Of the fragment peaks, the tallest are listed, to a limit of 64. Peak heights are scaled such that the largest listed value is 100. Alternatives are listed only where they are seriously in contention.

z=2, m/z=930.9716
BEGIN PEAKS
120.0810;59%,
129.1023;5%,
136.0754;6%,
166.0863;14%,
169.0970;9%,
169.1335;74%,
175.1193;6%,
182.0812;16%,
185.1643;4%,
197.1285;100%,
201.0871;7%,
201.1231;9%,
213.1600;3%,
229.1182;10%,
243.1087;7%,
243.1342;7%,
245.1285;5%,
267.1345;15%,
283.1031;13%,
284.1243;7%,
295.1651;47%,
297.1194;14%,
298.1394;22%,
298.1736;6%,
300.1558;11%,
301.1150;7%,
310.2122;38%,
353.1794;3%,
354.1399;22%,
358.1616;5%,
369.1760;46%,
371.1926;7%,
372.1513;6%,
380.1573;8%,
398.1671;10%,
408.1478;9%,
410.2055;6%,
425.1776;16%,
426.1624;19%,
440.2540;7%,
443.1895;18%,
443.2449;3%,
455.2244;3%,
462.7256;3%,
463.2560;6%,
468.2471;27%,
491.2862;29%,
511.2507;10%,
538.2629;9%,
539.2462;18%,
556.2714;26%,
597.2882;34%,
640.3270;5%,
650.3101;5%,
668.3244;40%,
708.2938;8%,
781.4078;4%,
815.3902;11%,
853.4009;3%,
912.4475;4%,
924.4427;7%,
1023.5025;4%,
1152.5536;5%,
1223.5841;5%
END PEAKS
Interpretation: EGNAALPAEAVEAFPVLY [99%]
Molecular formula: C86H129N19O27
Error: -1.0 ppm
Matched intensity: 54%
Bonds covered: 12 of 17
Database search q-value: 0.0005
Labelled peaks: imm. F = 120.0810 | y2 = 295.1651 | PAEA internal = 369.1760 | PVL internal = 310.2122 | PAEAVE internal = 597.2882 | y4 = 491.2862 | PAEAV internal = 468.2471 | b6 = 556.2714 | b4-H2O = 354.1399 | PAE internal = 298.1394 | b5-NH3 = 426.1624 | b5 = 443.1895 | b6-NH3 = 539.2462 | b5-H2O = 425.1776 | y1 = 182.0812 | b3-H2O = 283.1031 | EAV internal = 300.1558 | b6-H2O = 538.2629 | b10 = 924.4427 | GNA internal = 243.1087 | AEAV internal = 371.1926 | b3 = 301.1150 | imm. Y = 136.0754 | b4 = 372.1513 | b13 = 1223.5841 | b12 = 1152.5536 | b11 = 1023.5025 | b9 = 853.4009

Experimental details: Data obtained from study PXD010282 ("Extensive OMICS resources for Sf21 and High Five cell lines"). The study covers Spodoptera frugiperda and Trichoplusia ni. Experimental condition: strain: Sf21; material: cells; extract: tryptic peptides, high pH reversed-phase prefractionated; method: MaxQuant Andromeda peak list, HCD FTMS. Protease: trypsin. Charge deconvolution was applied to those fragments whose charge was readable.